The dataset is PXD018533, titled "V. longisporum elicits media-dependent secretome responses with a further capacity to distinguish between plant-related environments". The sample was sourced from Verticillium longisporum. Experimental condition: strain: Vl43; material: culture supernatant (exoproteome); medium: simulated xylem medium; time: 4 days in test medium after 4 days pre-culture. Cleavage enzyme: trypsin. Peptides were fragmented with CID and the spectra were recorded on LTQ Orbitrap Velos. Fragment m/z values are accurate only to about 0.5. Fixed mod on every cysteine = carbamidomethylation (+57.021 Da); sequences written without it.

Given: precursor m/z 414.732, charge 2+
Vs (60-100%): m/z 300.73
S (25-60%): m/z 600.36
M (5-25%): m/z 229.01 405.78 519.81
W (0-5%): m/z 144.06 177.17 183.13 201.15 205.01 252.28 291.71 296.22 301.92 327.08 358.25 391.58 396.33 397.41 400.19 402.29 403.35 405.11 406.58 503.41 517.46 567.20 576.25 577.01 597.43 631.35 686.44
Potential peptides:
  LDPTGIGR: secure, 99%
Modified residues: none
Molecular formula: C35H61N11O12
Calculated monoisotopic mass: 827.4501 Da
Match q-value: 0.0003
Observed mass: 827.449 Da
Stretches of unproven order: L1-D2, G5-R8
What each peak is: 201.15 -> a2 | 229.01 -> b2 | 252.28 -> y5++ | 300.73 -> y6++ | 402.29 -> y4 | 403.35 -> y4 M+1 | 405.78 -> prec-H2O++ | 503.41 -> y5 | 600.36 -> y6